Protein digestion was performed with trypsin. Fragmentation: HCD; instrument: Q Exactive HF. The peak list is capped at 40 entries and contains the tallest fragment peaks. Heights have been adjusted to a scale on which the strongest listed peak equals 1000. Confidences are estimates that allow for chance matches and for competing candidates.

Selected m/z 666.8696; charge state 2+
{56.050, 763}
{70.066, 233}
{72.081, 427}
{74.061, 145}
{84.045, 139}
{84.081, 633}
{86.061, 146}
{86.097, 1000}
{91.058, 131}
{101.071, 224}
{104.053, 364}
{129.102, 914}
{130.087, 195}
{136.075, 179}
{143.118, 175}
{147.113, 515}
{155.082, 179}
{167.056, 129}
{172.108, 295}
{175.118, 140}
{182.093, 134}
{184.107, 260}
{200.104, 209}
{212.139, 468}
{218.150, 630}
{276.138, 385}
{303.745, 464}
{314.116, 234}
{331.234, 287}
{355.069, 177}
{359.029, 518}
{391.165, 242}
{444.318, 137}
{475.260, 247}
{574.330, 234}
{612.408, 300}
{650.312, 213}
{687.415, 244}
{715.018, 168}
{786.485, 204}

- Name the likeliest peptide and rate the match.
  M(+15.99)KDGVVLVNVSR (0.99)

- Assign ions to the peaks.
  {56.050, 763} n/a
{70.066, 233} n/a
{72.081, 427} imm. V
{74.061, 145} n/a
{84.045, 139} n/a
{84.081, 633} imm. K-NH3
{86.061, 146} n/a
{86.097, 1000} imm. L/I
{91.058, 131} n/a
{101.071, 224} n/a
{104.053, 364} imm. M
{129.102, 914} n/a
{130.087, 195} n/a
{136.075, 179} n/a
{143.118, 175} n/a
{147.113, 515} n/a
{155.082, 179} n/a
{167.056, 129} n/a
{172.108, 295} n/a
{175.118, 140} y(1)
{182.093, 134} n/a
{184.107, 260} n/a
{200.104, 209} n/a
{212.139, 468} b(2)-CH4SO
{218.150, 630} n/a
{276.138, 385} b(2)
{303.745, 464} n/a
{314.116, 234} n/a
{331.234, 287} n/a
{355.069, 177} n/a
{359.029, 518} n/a
{391.165, 242} b(3)
{444.318, 137} n/a
{475.260, 247} y(4)
{574.330, 234} y(5)
{612.408, 300} n/a
{650.312, 213} n/a
{687.415, 244} y(6)
{715.018, 168} n/a
{786.485, 204} y(7)

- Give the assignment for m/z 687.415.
  The ion observed at m/z 687.415 is y(6). It represents the last 6 residues (LVNVSR), charge 1+.

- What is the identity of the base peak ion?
  For m/z 86.097, the assignment is imm. L/I: the immonium ion of leucine or isoleucine.

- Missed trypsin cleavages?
  1, on the C-terminal side of K2.

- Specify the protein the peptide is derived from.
  D-lactate dehydrogenase (FTRO_0060350, A0A3F3HFV6), residues 224 to 235.